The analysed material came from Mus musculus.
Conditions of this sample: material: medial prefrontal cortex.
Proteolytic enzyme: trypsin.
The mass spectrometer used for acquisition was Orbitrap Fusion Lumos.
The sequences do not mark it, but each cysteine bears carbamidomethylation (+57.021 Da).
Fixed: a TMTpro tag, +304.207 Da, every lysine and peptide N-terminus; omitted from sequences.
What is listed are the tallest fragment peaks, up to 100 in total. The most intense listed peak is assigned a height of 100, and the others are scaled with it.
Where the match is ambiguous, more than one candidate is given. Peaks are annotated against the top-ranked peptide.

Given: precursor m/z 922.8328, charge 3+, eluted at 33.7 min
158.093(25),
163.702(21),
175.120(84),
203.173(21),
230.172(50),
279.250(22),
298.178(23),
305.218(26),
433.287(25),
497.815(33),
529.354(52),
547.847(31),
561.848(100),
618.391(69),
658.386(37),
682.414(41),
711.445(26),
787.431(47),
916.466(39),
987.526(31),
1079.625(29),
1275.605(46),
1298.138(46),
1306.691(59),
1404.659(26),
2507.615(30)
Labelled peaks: 175.120 y1, 529.354 y5, 658.386 y6, 787.431 y7, 916.466 y8, 987.526 y9, 1275.605 y11, 433.287 b2^2, 497.815 b3^2, 561.848 b4^2, 618.391 b5^2, 682.414 b6^2, 158.093 y1-NH3, 305.218 whole tag
Proposed sequence: QKEQLQQCQAEEEAGLLR
P(correct): 0.99
Modifications: only the fixed ones
Theoretical neutral mass: 2765.4627 Da
Error: +5.0 ppm
Explained intensity: 63%
Cleavages seen: 12 of 17
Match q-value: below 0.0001
Protein: Serine/threonine-protein kinase TAO2 (Taok2, Q6ZQ29)
Location: 623-640
Residues whose order the peaks leave open: Q1-K2, C8-Q9, A14-L17